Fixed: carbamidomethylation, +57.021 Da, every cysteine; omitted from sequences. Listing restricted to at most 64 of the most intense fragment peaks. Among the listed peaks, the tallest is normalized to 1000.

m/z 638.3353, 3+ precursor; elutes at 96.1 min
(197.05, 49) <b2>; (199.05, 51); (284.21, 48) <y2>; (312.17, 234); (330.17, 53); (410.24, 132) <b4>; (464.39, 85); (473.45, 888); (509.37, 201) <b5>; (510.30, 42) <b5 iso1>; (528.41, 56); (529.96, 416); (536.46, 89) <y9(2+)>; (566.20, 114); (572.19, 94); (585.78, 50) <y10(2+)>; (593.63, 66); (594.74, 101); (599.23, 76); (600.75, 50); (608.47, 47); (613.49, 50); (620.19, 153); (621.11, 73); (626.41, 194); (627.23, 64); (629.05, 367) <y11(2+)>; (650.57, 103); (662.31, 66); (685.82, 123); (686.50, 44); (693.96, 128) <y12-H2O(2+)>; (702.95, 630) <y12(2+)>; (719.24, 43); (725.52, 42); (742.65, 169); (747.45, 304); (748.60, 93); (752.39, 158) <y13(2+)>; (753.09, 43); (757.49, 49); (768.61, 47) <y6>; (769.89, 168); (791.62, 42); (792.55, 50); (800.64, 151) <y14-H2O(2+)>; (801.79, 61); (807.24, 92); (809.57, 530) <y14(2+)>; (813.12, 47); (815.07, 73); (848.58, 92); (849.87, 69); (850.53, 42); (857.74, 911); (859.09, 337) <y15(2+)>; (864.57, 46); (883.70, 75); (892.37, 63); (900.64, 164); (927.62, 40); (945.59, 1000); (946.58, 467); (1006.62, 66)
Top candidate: [Delta:H(2)C(2)]-LGVNVFSVSTDTHFVHK
How sure: 65%
Other contenders: none in contention
Precursor neutral mass: 1911.984 Da

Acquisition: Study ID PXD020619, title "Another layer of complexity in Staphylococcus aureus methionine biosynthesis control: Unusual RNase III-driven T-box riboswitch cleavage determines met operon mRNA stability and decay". The biological source of the sample is Staphylococcus aureus subsp. aureus str. Newman. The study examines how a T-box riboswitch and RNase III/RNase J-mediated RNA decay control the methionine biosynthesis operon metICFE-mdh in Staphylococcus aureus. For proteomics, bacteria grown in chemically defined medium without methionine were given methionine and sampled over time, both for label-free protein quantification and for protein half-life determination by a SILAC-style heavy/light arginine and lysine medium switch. Proteins were digested with trypsin. Ions fragmented via CID. Expect fragment mass errors of up to 0.5 m/z.